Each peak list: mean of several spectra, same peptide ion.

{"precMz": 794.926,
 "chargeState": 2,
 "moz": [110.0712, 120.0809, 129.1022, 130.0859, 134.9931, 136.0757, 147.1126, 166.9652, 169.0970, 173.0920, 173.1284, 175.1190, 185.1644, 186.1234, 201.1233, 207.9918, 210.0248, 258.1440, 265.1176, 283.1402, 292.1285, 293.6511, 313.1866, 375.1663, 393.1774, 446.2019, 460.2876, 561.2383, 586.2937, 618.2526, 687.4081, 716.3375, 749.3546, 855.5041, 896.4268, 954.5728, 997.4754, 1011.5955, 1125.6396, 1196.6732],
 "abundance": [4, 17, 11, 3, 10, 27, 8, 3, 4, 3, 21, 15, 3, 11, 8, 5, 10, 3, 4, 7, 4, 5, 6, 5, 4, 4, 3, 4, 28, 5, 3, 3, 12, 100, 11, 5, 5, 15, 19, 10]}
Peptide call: AGYTANGVPANISVVR (0.99)
Mods: none
Theoretical neutral mass: 1587.8369 Da
Bond coverage: 9 of 15
Source protein: UPF0229 protein YeaH (yeaH, P76235)
Organism: Escherichia coli
Stretches of unproven order: A1-Y3, P9-A10, N11-I12, S13-V15
Peak labels:
175.12 y1
460.29 y4
687.41 y6
855.50 y8
954.57 y9
1011.60 y10
1125.64 y11
1196.67 y12
292.13 b3
393.18 b4
375.17 b4-18
446.20 b5-18
618.25 b7-17
716.34 b8-18
169.10 int. PA
173.09 int. TA
173.13 int. IS-28
201.12 int. IS
265.12 int. YT
283.14 int. PAN
136.08 immonium Y

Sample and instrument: Species of origin: Escherichia coli. The method of fragmentation was HCD.